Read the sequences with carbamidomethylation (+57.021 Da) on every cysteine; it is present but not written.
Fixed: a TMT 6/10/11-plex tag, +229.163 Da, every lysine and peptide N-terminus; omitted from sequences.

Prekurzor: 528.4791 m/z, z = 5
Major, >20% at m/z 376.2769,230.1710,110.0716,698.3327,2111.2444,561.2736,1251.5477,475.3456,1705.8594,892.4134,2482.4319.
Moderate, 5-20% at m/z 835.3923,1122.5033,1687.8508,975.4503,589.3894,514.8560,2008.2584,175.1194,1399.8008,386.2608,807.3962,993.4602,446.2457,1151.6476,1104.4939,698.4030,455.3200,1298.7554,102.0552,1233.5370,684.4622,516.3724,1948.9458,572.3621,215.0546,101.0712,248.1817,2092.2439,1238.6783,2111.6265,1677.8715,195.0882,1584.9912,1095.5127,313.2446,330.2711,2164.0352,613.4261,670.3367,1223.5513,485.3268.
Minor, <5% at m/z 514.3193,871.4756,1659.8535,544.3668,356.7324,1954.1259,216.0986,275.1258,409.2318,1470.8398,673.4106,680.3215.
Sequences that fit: {"TDDHHGTEEPKQDTNVK": "99%"}
Modifications: only the fixed ones | Chemical formula: C103[13C]12H183N28[15N]3O39 | Theoretical neutral mass: 2637.3603 Da | Mass error: -0.5 ppm | Matched intensity: 70% | Cleavages seen: 13 of 16 | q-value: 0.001 | Source protein: Zinc finger protein 281 (ZNF281, Q9Y2X9) | Location: 203-219 | Measured neutral mass: 2637.359 Da | Stretches of unproven order: T1-D2, P10-K11, Q12-D13
Peak assignments:
* 101.0712 = immonium Q
* 102.0552 = immonium E
* 110.0716 = immonium H
* 195.0882 = int(HG)
* 216.0986 = int(TN)
* 230.1710 = tag ion
* 275.1258 = int(HH)
* 376.2769 = y1+
* 446.2457 = b2+
* 455.3200 = int(PK)
* 475.3456 = y2+
* 561.2736 = b3+
* 572.3621 = y3-NH3+
* 589.3894 = y3+
* 670.3367 = a4+
* 673.4106 = y4-NH3+
* 680.3215 = b4-H2O+
* 698.3327 = b4+
* 698.4030 = int(PKQD)
* 807.3962 = a5+
* 835.3923 = b5+
* 892.4134 = b6+
* 975.4503 = b7-H2O+
* 993.4602 = b7+
* 1104.4939 = b8-H2O+
* 1122.5033 = b8+
* 1223.5513 = a9+
* 1233.5370 = b9-H2O+
* 1251.5477 = b9+
* 1677.8715 = a11+
* 1687.8508 = b11-H2O+
* 1705.8594 = b11+
* 1948.9458 = b13+
* 2164.0352 = b15+

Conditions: Source species: Homo sapiens. The sample: strain: iPSC line with NKX2-1 GFP and SFTPC tdTomato reporters; material: iPSC-derived alveolar epithelial type 2 cells; genotype: doxycycline-inducible KRAS G12D in AAVS1; extract: whole proteome; tmt mix: doxycycline vs vehicle. Cleavage enzyme: trypsin. The instrument in this experiment was Q Exactive HF-X. Note that fragments of known charge are reported as if singly charged.